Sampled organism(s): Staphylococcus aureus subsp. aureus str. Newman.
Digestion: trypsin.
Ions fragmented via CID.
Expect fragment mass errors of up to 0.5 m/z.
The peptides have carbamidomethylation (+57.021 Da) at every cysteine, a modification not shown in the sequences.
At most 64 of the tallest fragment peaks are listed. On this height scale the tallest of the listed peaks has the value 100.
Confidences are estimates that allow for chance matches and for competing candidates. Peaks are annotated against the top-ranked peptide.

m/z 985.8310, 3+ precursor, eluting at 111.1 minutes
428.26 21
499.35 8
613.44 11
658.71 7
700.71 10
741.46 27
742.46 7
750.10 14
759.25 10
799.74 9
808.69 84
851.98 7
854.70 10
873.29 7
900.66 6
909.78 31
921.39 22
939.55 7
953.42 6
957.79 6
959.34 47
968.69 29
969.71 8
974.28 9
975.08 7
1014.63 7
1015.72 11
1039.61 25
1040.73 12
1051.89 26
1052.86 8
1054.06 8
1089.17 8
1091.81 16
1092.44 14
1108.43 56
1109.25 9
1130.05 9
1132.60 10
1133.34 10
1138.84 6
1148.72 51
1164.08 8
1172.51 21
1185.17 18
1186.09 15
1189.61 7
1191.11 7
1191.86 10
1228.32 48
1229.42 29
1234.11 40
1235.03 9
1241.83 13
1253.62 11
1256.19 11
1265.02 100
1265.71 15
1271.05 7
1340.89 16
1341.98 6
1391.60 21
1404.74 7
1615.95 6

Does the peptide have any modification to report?
No.

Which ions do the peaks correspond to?
428.26 y(4) | 499.35 y(5) | 613.44 y(6) | 741.46 y(7) | 854.70 y(8) | 968.69 y(9) | 1039.61 y(10) | 1138.84 y(11) | 1253.62 y(12) | 1340.89 y(13) | 1404.74 y(27)^2 | 1132.60 b(10) | 658.71 b(12)^2 | 759.25 b(14)^2 | 1615.95 b(15) | 808.69 b(15)^2 | 851.98 b(16)^2 | 909.78 b(17)^2 | 959.34 b(18)^2 | 1051.89 b(20)^2 | 1108.43 b(21)^2 | 1172.51 b(22)^2 | 1265.02 b(24)^2 | 1391.60 b(27)^2 | 750.10 b(14)-H2O^2 | 900.66 b(17)-H2O^2 | 969.71 y(9) 13C | 1040.73 y(10) 13C

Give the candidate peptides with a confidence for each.
1. FRDSVHSGMDALTVVSDVANIQNAPGVR, 0.99

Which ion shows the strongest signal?
The m/z 1265.02 peak is b(24)^2, meaning the first 24 residues (FRDSVHSGMDALTVVSDVANIQNA), charge 2+.

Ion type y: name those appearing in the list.
y4, y5, y6, y7, y8, y9, y10, y11, y12, y13 and y27.

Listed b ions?
b10, b12, b14, b15, b16, b17, b18, b20, b21, b22, b24 and b27.